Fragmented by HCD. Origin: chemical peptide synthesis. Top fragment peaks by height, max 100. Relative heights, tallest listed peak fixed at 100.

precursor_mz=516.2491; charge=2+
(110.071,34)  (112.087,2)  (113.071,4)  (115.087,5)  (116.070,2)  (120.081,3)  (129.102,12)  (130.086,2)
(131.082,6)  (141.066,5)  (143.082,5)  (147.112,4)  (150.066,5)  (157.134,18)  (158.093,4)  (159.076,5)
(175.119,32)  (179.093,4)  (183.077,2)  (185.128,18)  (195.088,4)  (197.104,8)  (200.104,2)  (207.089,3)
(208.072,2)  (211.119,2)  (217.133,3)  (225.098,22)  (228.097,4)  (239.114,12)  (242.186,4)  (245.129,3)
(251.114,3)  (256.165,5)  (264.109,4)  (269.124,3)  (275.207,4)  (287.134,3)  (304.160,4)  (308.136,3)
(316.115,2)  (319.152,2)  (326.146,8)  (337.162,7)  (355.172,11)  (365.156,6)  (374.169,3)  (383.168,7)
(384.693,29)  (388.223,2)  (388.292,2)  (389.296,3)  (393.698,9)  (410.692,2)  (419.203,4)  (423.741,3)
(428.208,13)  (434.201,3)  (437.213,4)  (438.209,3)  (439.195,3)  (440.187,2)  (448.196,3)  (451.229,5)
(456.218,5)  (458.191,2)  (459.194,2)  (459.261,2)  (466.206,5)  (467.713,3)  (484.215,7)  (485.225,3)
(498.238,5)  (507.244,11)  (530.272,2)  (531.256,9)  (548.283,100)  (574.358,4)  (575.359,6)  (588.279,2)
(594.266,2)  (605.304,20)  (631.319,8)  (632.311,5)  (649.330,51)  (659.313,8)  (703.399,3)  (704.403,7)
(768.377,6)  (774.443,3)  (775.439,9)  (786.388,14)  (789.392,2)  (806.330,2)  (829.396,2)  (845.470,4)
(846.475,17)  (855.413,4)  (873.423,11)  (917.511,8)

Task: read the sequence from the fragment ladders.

With m/z 516.2491 and charge 2+, the precursor has a neutral mass of 1030.484 Da.

Series: y; read from: C-terminus; start: water plus a proton (19.018):
y1 175.119: +156.101 = R
y2 304.160: +129.041 = E
y3 451.229: +147.069 = F
y4 548.283: +97.054 = P
y5 649.330: +101.047 = T
y6 786.388: +137.058 = H
y7 873.423: +87.035 = S
Interval from the last y ion to the full peptide (MH+): 158.07 = perhaps A + S, or G + T (order unknown)

b series, read from the N-terminus, starting from a proton (1.007):
b2 159.076: +158.069 = perhaps A + S, or G + T (order unknown)
b4 383.168: +224.092 = perhaps H + S (order unknown)
b5 484.215: +101.047 = T

Reading, N- to C-terminus: [158.069]SHTPFER (unresolved stretches are given as masses).

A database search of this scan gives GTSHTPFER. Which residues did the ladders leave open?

158.069 Da is GT, whose residues add up to 158.069.
Peptide mass: 1030.483 Da (calculated).

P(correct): 0.99
Fragment annotation: y1 +R 175.119, y2 +E 304.160, y3 +F 451.229, y4 +P 548.283, y5 +T 649.330, y6 +H 786.388, y6(2+) 393.698, y7 +S 873.423, y7(2+) 437.213, b2 +GT 159.076, b4 +SH 383.168, b5 +T 484.215, y1-NH3 158.093, y2-NH3 287.134, y3-NH3 434.201, y4-H2O 530.272, y4-NH3 531.256, y5-H2O 631.319, y6-H2O 768.377, y6-H2O(2+) 384.693, y7-H2O 855.413, y7-H2O(2+) 428.208, b2-H2O 141.066, b3-H2O 228.097, b4-H2O 365.156, b5-H2O 466.206, a2 131.082, a4 355.172, a5 456.218, p-H2O(2+) 507.244, internal SH-CO 197.104, internal SH-H2O 207.089, internal HT-CO 211.119, internal PF-CO 217.133, internal SH 225.098, internal HT 239.114, internal PF 245.129, internal TSH-H2O 308.136, internal TSH 326.146, internal PFE 374.169, immonium H 110.071, immonium R-NH3 112.087, immonium F 120.081